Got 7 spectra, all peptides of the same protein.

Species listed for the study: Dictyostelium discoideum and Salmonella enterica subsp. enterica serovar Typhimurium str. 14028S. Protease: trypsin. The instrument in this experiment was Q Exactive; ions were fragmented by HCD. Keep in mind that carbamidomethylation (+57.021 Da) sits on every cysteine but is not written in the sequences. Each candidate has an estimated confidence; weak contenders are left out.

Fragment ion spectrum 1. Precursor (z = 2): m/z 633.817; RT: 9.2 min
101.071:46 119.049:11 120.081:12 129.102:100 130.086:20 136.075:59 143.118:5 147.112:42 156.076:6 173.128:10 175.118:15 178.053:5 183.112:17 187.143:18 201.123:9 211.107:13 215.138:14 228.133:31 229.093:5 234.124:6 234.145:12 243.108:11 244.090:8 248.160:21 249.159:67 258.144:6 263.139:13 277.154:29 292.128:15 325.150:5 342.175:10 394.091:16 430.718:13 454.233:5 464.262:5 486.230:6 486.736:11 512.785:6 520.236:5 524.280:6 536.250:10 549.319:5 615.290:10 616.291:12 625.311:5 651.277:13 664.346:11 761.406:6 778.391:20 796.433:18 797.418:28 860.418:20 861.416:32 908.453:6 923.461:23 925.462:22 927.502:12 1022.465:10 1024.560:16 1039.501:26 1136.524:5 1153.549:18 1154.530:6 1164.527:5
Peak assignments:
| m/z | ion |
|---|---|
| 147.11 | y1 |
| 248.16 | y2 |
| 549.32 | y5 |
| 664.35 | y6 |
| 778.39 | y7 |
| 925.46 | y8 |
| 1039.50 | y9 |
| 1153.55 | y10 |
| 228.13 | b2 |
| 342.18 | b3 |
| 129.10 | y1-H2O |
| 130.09 | y1-NH3 |
| 454.23 | y8-H2O^2 |
| 1022.47 | y9-NH3 |
| 1136.52 | y10-NH3 |
| 211.11 | b2-NH3 |
| 325.15 | b3-NH3 |
| 625.31 | parent-NH3^2 |
| 120.08 | imm(F) |
Candidate: INNFNDSTITK (prob. 0.99)

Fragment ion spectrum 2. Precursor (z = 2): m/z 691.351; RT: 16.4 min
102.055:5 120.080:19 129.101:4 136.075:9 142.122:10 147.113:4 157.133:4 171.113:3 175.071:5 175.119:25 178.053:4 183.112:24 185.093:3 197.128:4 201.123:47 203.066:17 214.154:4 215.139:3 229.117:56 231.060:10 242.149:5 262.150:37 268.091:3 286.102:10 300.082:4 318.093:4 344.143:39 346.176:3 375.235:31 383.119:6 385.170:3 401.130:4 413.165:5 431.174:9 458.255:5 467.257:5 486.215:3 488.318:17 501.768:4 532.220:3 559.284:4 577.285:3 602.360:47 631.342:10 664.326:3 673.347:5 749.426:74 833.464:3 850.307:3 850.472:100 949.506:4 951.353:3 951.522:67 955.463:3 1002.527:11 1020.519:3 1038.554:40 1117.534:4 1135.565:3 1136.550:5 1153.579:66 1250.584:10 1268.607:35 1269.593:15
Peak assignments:
| m/z | ion |
|---|---|
| 175.12 | y1 |
| 262.15 | y2 |
| 375.24 | y3 |
| 488.32 | y4 |
| 602.36 | y5 |
| 749.43 | y6 |
| 850.47 | y7 |
| 951.52 | y8 |
| 1038.55 | y9 |
| 1153.58 | y10 |
| 1268.61 | y11 |
| 229.12 | b2 |
| 344.14 | b3 |
| 431.17 | b4 |
| 532.22 | b5 |
| 467.26 | y8-H2O^2 |
| 1135.57 | y10-H2O |
| 1136.55 | y10-NH3 |
| 1250.58 | y11-H2O |
| 413.17 | b4-H2O |
| 201.12 | a2 |
| 175.07 | internal-DS-CO |
| 203.07 | internal-DS |
| 231.06 | internal-DD |
| 300.08 | internal-DDS-H2O |
| 318.09 | internal-DDS |
| 120.08 | imm(F) |
Candidate: LDDSTTFNLLSR (prob. 0.99)

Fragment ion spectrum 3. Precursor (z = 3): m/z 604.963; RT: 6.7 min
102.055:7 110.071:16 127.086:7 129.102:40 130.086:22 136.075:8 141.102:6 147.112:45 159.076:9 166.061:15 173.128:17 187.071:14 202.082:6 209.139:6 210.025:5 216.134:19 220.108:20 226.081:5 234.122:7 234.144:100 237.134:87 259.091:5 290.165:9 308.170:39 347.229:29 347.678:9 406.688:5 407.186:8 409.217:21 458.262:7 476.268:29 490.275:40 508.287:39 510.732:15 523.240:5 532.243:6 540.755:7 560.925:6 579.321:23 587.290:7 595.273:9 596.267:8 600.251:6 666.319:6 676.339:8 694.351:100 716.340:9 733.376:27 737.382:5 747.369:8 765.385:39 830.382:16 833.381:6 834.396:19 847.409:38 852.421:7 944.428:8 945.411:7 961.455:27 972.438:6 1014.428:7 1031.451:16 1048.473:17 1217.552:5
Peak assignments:
| m/z | ion |
|---|---|
| 147.11 | y1 |
| 234.14 | y2 |
| 347.23 | y3 |
| 476.27 | y4 |
| 733.38 | y6 |
| 847.41 | y7 |
| 961.46 | y8 |
| 237.13 | b2 |
| 308.17 | b3 |
| 409.22 | b4 |
| 508.29 | b5 |
| 579.32 | b6 |
| 290.17 | b6^2 |
| 694.35 | b7 |
| 347.68 | b7^2 |
| 765.39 | b8 |
| 852.42 | b9 |
| 540.76 | b11^2 |
| 129.10 | y1-H2O |
| 130.09 | y1-NH3 |
| 216.13 | y2-H2O |
| 458.26 | y4-H2O |
| 716.34 | y6-NH3 |
| 830.38 | y7-NH3 |
| 944.43 | y8-NH3 |
| 1031.45 | y9-NH3 |
| 490.28 | b5-H2O |
| 676.34 | b7-H2O |
| 747.37 | b8-H2O |
| 532.24 | b11-NH3^2 |
| 596.27 | b12-NH3^2 |
| 209.14 | a2 |
| 159.08 | internal-AS |
| 187.07 | internal-AD |
| 202.08 | internal-SN |
| 259.09 | internal-EE |
| 102.06 | imm(E) |
| 110.07 | imm(H) |
Candidate: VHATVADASNNQEEISK (prob. 0.99)

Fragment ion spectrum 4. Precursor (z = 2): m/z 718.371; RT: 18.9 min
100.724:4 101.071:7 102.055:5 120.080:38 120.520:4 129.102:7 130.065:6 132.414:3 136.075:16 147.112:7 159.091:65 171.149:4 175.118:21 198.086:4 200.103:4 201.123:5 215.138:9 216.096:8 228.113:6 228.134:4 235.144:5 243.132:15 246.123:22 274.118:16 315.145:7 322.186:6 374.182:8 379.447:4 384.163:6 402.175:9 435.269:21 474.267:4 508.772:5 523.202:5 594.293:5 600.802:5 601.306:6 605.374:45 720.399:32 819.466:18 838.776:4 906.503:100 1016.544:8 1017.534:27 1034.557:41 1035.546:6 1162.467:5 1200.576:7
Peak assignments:
| m/z | ion |
|---|---|
| 175.12 | y1 |
| 322.19 | y2 |
| 435.27 | y3 |
| 605.37 | y5 |
| 720.40 | y6 |
| 819.47 | y7 |
| 906.50 | y8 |
| 1034.56 | y9 |
| 216.10 | b3 |
| 402.18 | b4 |
| 1016.54 | y9-H2O |
| 1017.53 | y9-NH3 |
| 508.77 | y9-H2O^2 |
| 198.09 | b3-H2O |
| 384.16 | b4-H2O |
| 101.07 | a2 |
| 374.18 | a4 |
| 246.12 | internal-SW-CO |
| 274.12 | internal-SW |
| 315.15 | internal-WQ |
| 120.08 | imm(F) |
| 159.09 | imm(W) |
Candidate: GASWQSVDGILFR (prob. 0.99)

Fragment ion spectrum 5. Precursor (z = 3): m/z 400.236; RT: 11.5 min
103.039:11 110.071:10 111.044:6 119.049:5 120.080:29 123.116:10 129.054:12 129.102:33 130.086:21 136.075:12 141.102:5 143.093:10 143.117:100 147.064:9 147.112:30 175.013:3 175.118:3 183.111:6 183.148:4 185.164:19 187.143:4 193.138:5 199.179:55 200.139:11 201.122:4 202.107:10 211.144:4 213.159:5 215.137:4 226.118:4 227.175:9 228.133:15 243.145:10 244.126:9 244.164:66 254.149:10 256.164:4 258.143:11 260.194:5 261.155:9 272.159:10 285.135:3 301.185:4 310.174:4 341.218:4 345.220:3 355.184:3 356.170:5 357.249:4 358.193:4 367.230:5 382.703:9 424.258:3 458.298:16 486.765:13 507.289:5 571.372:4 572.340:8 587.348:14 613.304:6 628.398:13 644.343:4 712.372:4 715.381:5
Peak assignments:
| m/z | ion |
|---|---|
| 147.11 | y1 |
| 261.16 | y2 |
| 507.29 | y4 |
| 254.15 | y4^2 |
| 644.34 | y5 |
| 715.38 | y6 |
| 358.19 | y6^2 |
| 486.77 | y9^2 |
| 227.18 | b2 |
| 129.10 | y1-H2O |
| 130.09 | y1-NH3 |
| 243.15 | y2-H2O |
| 244.13 | y2-NH3 |
| 199.18 | a2 |
| 258.14 | internal-ISG |
| 356.17 | internal-AHF |
| 110.07 | imm(H) |
| 120.08 | imm(F) |
Candidate: LISGLAHFVNK (prob. 0.99)

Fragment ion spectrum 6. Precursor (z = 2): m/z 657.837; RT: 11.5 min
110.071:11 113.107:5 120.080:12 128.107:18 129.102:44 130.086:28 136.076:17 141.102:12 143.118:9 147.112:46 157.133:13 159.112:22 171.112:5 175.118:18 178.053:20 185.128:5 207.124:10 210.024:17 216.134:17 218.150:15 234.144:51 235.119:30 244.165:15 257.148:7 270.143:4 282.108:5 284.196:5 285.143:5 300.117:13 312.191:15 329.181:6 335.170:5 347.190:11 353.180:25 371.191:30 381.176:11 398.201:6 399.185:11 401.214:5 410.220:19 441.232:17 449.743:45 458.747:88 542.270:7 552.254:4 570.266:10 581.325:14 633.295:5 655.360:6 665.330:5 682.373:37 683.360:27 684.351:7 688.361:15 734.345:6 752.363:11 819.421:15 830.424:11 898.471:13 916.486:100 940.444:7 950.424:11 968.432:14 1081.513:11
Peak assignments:
| m/z | ion |
|---|---|
| 147.11 | y1 |
| 234.14 | y2 |
| 581.33 | y5 |
| 682.37 | y6 |
| 819.42 | y7 |
| 410.22 | y7^2 |
| 916.49 | y8 |
| 458.75 | y8^2 |
| 300.12 | b3 |
| 399.19 | b4 |
| 633.30 | b6 |
| 734.35 | b7 |
| 968.43 | b9 |
| 1081.51 | b10 |
| 129.10 | y1-H2O |
| 130.09 | y1-NH3 |
| 216.13 | y2-H2O |
| 401.21 | y7-H2O^2 |
| 898.47 | y8-H2O |
| 449.74 | y8-H2O^2 |
| 282.11 | b3-H2O |
| 381.18 | b4-H2O |
| 950.42 | b9-H2O |
| 371.19 | a4 |
| 940.44 | a9 |
| 207.12 | internal-PH-CO |
| 235.12 | internal-PH |
| 570.27 | internal-PHTSF |
| 110.07 | imm(H) |
| 120.08 | imm(F) |
Candidate: [-17.0265]-QTSVPHTSFISK (prob. 0.99)

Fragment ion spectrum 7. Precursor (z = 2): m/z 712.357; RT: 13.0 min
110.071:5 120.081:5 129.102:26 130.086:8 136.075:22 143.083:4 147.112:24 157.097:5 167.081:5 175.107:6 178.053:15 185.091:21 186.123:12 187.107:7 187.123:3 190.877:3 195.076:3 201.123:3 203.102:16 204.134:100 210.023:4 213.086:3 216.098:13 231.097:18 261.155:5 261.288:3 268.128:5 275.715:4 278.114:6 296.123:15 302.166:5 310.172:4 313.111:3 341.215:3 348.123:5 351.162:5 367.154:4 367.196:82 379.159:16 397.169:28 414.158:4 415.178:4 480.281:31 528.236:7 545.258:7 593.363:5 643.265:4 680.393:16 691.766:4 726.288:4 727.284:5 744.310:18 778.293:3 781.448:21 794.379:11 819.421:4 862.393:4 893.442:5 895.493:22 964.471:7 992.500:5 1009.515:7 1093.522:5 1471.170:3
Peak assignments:
| m/z | ion |
|---|---|
| 147.11 | y1 |
| 204.13 | y2 |
| 367.20 | y3 |
| 480.28 | y4 |
| 593.36 | y5 |
| 680.39 | y6 |
| 781.45 | y7 |
| 895.49 | y8 |
| 1009.52 | y9 |
| 213.09 | b2 |
| 415.18 | b4 |
| 643.27 | b6 |
| 744.31 | b7 |
| 129.10 | y1-H2O |
| 130.09 | y1-NH3 |
| 186.12 | y2-H2O |
| 187.11 | y2-NH3 |
| 992.50 | y9-NH3 |
| 195.08 | b2-H2O |
| 296.12 | b3-H2O |
| 397.17 | b4-H2O |
| 727.28 | b7-NH3 |
| 185.09 | a2 |
| 175.11 | internal-TT-CO |
| 201.12 | internal-SL |
| 203.10 | internal-TT |
| 216.10 | internal-TN |
| 136.08 | imm(Y) |
Candidate: [-17.0265]-QTTTNNTSLLYGK (prob. 0.99)

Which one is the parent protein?
Ubiquitin domain-containing protein (DDB_G0269462, Q55DZ2, Dictyostelium discoideum).